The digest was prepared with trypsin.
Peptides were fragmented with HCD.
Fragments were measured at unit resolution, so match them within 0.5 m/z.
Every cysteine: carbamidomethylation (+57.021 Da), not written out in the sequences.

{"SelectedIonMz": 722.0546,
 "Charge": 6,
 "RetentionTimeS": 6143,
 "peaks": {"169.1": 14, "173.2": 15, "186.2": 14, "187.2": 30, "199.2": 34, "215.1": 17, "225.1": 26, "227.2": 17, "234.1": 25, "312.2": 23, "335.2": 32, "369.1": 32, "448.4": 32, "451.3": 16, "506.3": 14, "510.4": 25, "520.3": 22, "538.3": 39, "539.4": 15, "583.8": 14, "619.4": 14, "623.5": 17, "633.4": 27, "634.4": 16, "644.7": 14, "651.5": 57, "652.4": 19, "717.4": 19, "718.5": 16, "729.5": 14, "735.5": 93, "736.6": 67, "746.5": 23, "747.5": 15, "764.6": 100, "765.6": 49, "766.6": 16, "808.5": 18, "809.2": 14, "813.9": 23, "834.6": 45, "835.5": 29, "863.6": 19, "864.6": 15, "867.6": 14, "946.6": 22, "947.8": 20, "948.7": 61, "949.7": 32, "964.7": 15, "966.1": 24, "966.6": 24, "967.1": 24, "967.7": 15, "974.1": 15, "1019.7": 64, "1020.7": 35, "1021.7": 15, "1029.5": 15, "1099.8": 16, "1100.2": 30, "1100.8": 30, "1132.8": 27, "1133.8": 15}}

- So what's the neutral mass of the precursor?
  It is 4326.284 Da, since (m/z − 1.00728) × 6 gives that value.

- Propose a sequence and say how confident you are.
  LLSHSLLVTLACHHPSDFTPAVHASLDKFLANVSTVLTSK
Certainty: 0.99

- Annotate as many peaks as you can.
  764.6	b7
735.5	y7
1019.7	y10
948.7	y9
651.5	b6
765.6	b7 M+1
834.6	y8
538.3	b5
1020.7	y10 M+1
199.2	a2
335.2	y3
949.7	y9 M+1
448.4	y4
835.5	y8 M+1
633.4	b6-H2O
1132.8	y11
510.4	y10++ or a5
234.1	y2
966.1	y18++
746.5	b7-H2O
520.3	b5-H2O
946.6	b9-H2O
863.6	b8
652.4	b6 M+1
623.5	a6
227.2	b2
1099.8	y21++
451.3	b4
964.7	b9
1133.8	y11 M+1

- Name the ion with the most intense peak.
  m/z 764.6: b7, the first 7 residues (LLSHSLL), charge 1+.

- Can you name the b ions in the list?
  b2, b4, b5, b6, b7, b8 and b9.